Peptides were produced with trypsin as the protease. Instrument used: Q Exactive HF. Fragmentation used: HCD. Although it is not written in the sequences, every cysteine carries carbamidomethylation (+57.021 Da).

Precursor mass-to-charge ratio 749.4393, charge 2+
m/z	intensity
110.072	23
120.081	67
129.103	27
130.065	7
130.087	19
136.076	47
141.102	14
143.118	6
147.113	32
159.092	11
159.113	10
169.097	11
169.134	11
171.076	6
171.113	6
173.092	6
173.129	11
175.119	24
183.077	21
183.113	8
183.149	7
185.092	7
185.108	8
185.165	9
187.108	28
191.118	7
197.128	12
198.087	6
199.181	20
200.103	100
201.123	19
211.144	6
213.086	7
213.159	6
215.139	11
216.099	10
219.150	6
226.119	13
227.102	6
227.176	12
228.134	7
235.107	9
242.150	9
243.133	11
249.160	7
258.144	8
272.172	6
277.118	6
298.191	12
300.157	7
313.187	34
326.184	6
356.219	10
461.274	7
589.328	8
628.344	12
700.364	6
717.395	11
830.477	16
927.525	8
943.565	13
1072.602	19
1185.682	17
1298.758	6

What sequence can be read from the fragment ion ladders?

The precursor's neutral mass is 1496.864 Da, given m/z 749.4393 and charge 2+.

From a start of water plus a proton (19.018), the y ions read from the C-terminal end:
y1 147.113: +128.095 = K
y ion 461.274: +314.161 = a gap, perhaps K + W
y ion 589.328: +128.054 = Q
y ion 717.395: +128.067 = Q
y ion 830.477: +113.082 = L/I
y ion 943.565: +113.088 = L/I
y ion 1072.602: +129.037 = E
y ion 1185.682: +113.080 = L/I
y ion 1298.758: +113.076 = L/I
From the final y ion to the full peptide (MH+): 199.11 = a gap, perhaps A + K, or A + Q

b series, N-terminal end first, starting from the mass of a proton (1.007):
b2 200.103: +199.096 = a gap, perhaps A + Q
b3 313.187: +113.084 = L/I

Putting the steps together: (199.096 Da)LLELLQQ(314.161 Da)K. This is not a full sequence. Read L as L or I.

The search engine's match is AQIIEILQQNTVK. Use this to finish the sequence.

199.096 Da is AQ, whose residues add up to 199.096.
314.161 Da is NTV, whose residues add up to 314.159.
Calculated mass 1496.856 Da; observed 1496.864 Da.

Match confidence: 99%
Peak labels: 200.103 b2 | 313.187 b3 | 147.113 y1 | 129.103 y1-H2O | 183.077 b2-NH3 | 1072.602 y9 | 130.087 y1-NH3 | 1185.682 y10 | 830.477 y7 | 943.565 y8 | 717.395 y6 | 356.219 int. IIE | 589.328 y5 | 461.274 y4 | 700.364 y6-NH3 | 1298.758 y11